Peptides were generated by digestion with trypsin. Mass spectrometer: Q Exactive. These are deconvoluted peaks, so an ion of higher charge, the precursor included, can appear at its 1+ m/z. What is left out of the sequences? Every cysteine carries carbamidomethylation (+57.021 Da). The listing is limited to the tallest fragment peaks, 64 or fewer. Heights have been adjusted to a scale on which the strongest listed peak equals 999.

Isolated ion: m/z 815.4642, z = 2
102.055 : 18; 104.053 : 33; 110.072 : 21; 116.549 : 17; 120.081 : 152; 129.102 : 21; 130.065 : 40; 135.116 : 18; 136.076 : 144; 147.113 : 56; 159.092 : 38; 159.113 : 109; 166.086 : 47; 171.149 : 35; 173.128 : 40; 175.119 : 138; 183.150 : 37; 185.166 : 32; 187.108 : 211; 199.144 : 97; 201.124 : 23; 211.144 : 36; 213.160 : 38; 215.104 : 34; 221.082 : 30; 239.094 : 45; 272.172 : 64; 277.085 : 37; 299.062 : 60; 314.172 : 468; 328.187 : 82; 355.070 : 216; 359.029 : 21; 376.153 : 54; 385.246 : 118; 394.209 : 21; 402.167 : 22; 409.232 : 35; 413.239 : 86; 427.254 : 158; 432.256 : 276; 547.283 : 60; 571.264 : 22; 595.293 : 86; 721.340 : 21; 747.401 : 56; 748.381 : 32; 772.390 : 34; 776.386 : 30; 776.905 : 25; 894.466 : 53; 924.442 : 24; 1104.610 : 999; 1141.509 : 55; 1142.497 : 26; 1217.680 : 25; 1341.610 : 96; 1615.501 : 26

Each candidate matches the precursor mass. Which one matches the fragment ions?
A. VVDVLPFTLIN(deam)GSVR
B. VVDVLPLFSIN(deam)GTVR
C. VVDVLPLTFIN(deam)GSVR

B, sequence VVDVLPLFSIN(deam)GTVR.

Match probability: 0.99
What each peak is: 120.081 = Imm-F | 171.149 = a2+ | 173.128 = int SI-CO | 175.119 = y1+ | 183.150 = int LP-CO | 185.166 = int VL-CO | 187.108 = int VD-CO | 199.144 = b2+ | 201.124 = int SI | 211.144 = int LP | 213.160 = int VL | 215.104 = int VD | 314.172 = b3+ | 328.187 = int DVL | 385.246 = a4+ | 413.239 = b4+ | 427.254 = int VDVL | 432.256 = y4+ | 547.283 = y5+ | 747.401 = y7+ | 894.466 = y8+ | 1104.610 = y10+ | 1217.680 = y11+